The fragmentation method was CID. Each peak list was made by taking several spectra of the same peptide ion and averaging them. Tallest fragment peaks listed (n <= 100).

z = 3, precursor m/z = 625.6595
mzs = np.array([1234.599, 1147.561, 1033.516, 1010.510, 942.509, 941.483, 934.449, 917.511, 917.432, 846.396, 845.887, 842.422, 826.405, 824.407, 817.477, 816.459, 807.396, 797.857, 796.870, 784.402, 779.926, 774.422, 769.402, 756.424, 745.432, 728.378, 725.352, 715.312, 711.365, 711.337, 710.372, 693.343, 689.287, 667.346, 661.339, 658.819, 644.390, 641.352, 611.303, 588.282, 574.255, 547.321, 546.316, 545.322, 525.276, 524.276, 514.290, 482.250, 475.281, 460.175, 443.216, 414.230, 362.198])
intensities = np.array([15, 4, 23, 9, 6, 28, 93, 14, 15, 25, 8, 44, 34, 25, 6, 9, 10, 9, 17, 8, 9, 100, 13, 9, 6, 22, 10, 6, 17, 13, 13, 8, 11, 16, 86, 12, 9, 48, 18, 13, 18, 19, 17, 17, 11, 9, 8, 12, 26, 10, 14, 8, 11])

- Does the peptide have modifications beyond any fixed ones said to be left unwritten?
  Yes, specifically carbamidomethylation on C10.

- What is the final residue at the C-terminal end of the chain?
  That is lysine (K).

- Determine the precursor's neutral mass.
  From (m/z − 1.00728) × 3 we get 1873.957 Da.

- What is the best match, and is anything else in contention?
  VNSQLVSNVC(cam)LDAISAGK [confident, 99%]

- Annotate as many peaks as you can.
  362.198 y4 | 414.230 LVSN internal | 443.216 NSQL internal | 460.175 C(cam)LDA internal | 475.281 y5 | 524.276 b5-H2O | 546.316 y6 | 641.352 b6 | 658.819 y13-NH3^2+ | 661.339 y7 | 710.372 b7-H2O | 711.365 b7-NH3 | 728.378 b7 | 774.422 y8 | 824.407 b8-H2O | 842.422 b8 | 917.432 y9-NH3 | 934.449 y9 | 941.483 b9 | 1033.516 y10 | 1147.561 y11 | 1234.599 y12

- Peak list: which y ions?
  y4, y5, y6, y7, y8, y9, y10, y11 and y12.

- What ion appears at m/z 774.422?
  Assignment for m/z 774.422: y8, i.e. the last 8 residues (LDAISAGK), charge 1+.